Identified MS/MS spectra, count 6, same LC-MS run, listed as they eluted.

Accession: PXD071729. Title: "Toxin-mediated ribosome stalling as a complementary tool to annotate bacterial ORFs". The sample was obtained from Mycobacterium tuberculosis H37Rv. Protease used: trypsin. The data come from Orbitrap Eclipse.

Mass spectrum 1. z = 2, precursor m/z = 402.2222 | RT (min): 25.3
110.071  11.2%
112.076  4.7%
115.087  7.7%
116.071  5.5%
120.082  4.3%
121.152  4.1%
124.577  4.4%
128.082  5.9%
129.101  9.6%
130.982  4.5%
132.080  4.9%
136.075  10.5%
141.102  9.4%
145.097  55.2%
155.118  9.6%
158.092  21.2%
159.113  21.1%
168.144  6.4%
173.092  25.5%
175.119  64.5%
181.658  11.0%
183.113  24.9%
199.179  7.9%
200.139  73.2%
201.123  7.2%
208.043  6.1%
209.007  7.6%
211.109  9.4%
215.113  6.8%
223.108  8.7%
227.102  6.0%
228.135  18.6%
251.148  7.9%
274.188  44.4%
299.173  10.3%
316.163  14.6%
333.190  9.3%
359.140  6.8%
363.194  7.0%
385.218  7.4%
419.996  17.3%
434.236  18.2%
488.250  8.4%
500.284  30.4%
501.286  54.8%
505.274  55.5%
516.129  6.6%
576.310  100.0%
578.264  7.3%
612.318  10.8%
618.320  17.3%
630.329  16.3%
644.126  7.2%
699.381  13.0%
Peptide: NLAATTGR
Confidence: 99%
PTMs: none
Calculated monoisotopic mass: 802.4297 Da
Error: +0.2 ppm
Matched intensity: 52%
Protein match: Possible transcriptional regulatory protein (Rv1473A, L7N691)
Taxon: Mycobacterium tuberculosis
Observed mass: 802.430 Da
Stretches of unproven order: N1-L2, T6-G7
Ion assignments: int AT-CO = 145.097, y1-NH3 = 158.092, int AT = 173.092, y1 = 175.119, a2 = 200.139, b2-NH3 = 211.109, y2-NH3 = 215.113, b2 = 228.135, b3 = 299.173, y3-NH3 = 316.163, y3 = 333.190, y4 = 434.236, y5-NH3 = 488.250, y5 = 505.274, y6 = 576.310

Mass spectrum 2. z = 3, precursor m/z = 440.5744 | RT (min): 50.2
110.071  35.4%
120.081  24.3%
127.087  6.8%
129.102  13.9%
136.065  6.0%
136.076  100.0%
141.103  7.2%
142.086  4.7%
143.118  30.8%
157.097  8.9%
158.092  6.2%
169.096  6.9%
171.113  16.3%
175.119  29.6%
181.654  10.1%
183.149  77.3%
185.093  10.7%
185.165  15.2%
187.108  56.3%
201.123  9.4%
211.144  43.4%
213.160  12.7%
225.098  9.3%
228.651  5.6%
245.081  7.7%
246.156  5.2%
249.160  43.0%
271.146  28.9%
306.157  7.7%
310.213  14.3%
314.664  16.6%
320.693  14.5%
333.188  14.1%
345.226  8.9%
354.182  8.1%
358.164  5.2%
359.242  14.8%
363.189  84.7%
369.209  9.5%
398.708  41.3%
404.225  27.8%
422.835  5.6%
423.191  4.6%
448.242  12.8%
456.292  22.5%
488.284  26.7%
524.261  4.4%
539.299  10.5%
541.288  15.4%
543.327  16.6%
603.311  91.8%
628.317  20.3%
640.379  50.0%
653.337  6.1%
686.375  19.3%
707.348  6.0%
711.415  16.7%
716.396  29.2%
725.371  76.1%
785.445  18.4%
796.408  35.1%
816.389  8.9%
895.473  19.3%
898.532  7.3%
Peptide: DVPLVAPSHATGR
Confidence: 99%
PTMs: none
Calculated monoisotopic mass: 1318.6993 Da
Error: +1.5 ppm
Matched intensity: 39%
Protein match: Probable lipase LipE (lipE, P72041)
Taxon: Mycobacterium tuberculosis
Observed mass: 1318.701 Da
Stretches of unproven order: D1-V2, P3-L4, T11-G12
Ion assignments: H immonium = 110.071, y1-NH3 = 158.092, y1 = 175.119, a2 = 187.108, y5^2 = 271.146, int VPL = 310.213, y6^2 = 314.664, y3 = 333.188, y7-H2O^2 = 354.182, y7^2 = 363.189, y11^3 = 369.209, y8^2 = 398.708, y4 = 404.225, y9^2 = 448.242, y5-NH3 = 524.261, y5 = 541.288, y6 = 628.317, y7 = 725.371, y8 = 796.408, y9 = 895.473
Probable second peptide in the scan: GIAPSPALR (2+), giving b2 = 171.113, y3 = 359.242, y4 = 456.292, y5 = 543.327, y6 = 640.379, y7 = 711.415

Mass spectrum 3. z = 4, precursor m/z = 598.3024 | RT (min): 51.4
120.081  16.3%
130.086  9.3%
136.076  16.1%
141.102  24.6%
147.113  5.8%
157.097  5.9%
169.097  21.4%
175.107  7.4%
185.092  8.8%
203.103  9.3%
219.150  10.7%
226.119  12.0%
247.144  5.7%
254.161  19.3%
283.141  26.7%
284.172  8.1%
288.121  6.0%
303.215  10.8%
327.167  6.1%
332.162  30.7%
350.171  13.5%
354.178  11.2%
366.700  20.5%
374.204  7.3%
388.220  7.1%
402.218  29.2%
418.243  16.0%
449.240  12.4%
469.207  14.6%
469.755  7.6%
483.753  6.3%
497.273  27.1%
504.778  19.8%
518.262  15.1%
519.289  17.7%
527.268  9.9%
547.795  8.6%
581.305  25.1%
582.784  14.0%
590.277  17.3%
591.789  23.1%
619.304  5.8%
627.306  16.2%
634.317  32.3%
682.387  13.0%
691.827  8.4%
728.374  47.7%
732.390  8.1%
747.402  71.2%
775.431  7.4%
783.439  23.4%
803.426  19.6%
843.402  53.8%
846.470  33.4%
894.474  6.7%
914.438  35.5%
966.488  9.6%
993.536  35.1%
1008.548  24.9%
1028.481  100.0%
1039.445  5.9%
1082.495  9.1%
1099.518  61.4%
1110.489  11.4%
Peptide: RPHIGGNAYSEAEPQTGIEVHK
Confidence: 99%
PTMs: none
Calculated monoisotopic mass: 2389.1775 Da
Error: +1.3 ppm
Matched intensity: 30%
Protein match: UDP-galactopyranose mutase (glf, P9WIQ1)
Taxon: Mycobacterium tuberculosis
Observed mass: 2389.180 Da
Stretches of unproven order: R1-P2, H3-N7, P14-Q15, G17-V20
Ion assignments: y1-NH3 = 130.086, Y immonium = 136.076, y1 = 147.113, b2 = 254.161, y2 = 284.172, int SEA = 288.121, int PQT = 327.167, b7^2 = 366.700, b8^2 = 402.218, b9^2 = 483.753, int PQTGI = 497.273, y9^2 = 504.778, b10-H2O^2 = 518.262, b10^2 = 527.268, b11-H2O^2 = 582.784, b11^2 = 591.789, b12^2 = 627.306, y6 = 682.387, b13^2 = 691.827, b7 = 732.390, a8 = 775.431, y7 = 783.439, b8 = 803.426, y8-NH3 = 894.474, b9 = 966.488, y9 = 1008.548
Probable second peptide in the scan: TTFVIDTDRK (2+), giving b2 = 203.103, y2 = 303.215, b3 = 350.171, y3 = 418.243, b4 = 449.240, y4 = 519.289, y5 = 634.317, y6 = 747.402, y7 = 846.470, y8 = 993.536

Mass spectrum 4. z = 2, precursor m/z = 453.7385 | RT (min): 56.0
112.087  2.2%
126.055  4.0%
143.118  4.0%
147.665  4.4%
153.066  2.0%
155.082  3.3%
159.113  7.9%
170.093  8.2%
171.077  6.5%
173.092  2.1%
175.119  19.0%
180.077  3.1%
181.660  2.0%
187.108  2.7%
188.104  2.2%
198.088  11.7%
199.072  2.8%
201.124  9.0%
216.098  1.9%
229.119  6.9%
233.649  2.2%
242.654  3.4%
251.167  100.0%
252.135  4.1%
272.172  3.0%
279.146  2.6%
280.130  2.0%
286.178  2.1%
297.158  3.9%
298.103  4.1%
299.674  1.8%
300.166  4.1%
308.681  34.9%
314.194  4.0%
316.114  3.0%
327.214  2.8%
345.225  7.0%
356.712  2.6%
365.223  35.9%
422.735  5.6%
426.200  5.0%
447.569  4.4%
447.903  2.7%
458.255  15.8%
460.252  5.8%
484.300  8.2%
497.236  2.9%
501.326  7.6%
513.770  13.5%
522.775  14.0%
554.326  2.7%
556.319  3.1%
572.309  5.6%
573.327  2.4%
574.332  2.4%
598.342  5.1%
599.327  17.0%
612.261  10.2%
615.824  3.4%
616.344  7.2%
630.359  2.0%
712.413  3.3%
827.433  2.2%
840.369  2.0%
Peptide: EFGITSPR
Confidence: 90%
PTMs: none
Calculated monoisotopic mass: 905.4607 Da
Error: +1.9 ppm
Matched intensity: 7%
Protein match: Uncharacterized oxidoreductase Rv2900c (Rv2900c, P9WJP9)
Taxon: Mycobacterium tuberculosis
Observed mass: 905.462 Da
Stretches of unproven order: E1-F2, G3-I4, T5-S6
Ion assignments: R-NH3 immonium = 112.087, y1 = 175.119, y2 = 272.172, y4 = 460.252, y6 = 630.359

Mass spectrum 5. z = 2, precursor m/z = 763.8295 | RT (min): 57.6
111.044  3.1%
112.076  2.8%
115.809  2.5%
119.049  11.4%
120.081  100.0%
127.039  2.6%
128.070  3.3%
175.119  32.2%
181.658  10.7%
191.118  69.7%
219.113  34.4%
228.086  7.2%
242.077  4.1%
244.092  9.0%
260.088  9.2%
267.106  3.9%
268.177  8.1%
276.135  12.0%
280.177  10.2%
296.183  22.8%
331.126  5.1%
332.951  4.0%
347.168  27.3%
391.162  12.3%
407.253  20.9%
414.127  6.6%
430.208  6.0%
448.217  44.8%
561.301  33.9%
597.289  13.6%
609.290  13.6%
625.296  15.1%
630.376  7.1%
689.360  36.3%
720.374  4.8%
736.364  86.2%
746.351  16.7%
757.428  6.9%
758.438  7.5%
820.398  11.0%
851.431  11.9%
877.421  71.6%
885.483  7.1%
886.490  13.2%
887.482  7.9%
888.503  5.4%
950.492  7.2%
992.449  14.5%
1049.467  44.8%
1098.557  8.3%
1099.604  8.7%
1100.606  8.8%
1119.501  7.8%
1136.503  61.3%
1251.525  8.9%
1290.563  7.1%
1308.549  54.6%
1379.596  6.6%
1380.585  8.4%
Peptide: FAGDSGDGMQLTGDR
Confidence: 99%
PTMs: none
Calculated monoisotopic mass: 1525.6467 Da
Error: -1.5 ppm
Matched intensity: 64%
Protein match: 2-oxoglutarate oxidoreductase subunit KorA (korA, O53182)
Taxon: Mycobacterium tuberculosis
Observed mass: 1525.644 Da
Stretches of unproven order: G13-D14
Ion assignments: F immonium = 120.081, y1 = 175.119, a2 = 191.118, b2 = 219.113, int GDS-H2O = 242.077, int AGD = 244.092, int GDS = 260.088, b3 = 276.135, int AGDS = 331.126, y3 = 347.168, b4 = 391.162, y4-H2O = 430.208, y4 = 448.217, y5 = 561.301, y6 = 689.360, y7 = 820.398, y8 = 877.421, y9 = 992.449, y10 = 1049.467, y11 = 1136.503, y12 = 1251.525, y13 = 1308.549, y14 = 1379.596

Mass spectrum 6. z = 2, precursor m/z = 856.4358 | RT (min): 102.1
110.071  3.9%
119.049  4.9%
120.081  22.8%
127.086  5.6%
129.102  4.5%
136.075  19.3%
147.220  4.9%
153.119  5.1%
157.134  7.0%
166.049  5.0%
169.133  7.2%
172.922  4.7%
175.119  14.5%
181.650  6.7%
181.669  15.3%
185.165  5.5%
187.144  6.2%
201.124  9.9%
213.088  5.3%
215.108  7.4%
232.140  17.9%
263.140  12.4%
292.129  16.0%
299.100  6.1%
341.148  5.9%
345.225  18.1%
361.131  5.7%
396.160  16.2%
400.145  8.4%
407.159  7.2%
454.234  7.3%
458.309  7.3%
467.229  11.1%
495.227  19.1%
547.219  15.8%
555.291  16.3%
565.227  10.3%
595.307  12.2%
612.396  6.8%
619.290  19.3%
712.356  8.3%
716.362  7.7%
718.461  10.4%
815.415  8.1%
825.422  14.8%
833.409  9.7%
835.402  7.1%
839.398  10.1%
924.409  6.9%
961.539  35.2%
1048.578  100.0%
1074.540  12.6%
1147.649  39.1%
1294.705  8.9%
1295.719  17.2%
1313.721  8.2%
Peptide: TGDSGFVSGGELFIIGR
Confidence: 99%
PTMs: none
Calculated monoisotopic mass: 1710.8577 Da
Error: -0.4 ppm
Matched intensity: 47%
Protein match: Probable fatty-acid-AMP ligase FadD24 (Fatty-acid-AMP synthetase) (Fatty-acid-AMP synthase) (fadD24, O53903)
Taxon: Mycobacterium tuberculosis
Observed mass: 1710.857 Da
Stretches of unproven order: T1-G5, G9-E11, L12-F13
Ion assignments: F immonium = 120.081, y1 = 175.119, y2 = 232.140, int SGF = 292.129, y3 = 345.225, b5-H2O = 400.145, int DSGF = 407.159, y4 = 458.309, b6-H2O = 547.219, b6 = 565.227, y6 = 718.461, y9 = 961.539, y10 = 1048.578, y11 = 1147.649, y12 = 1294.705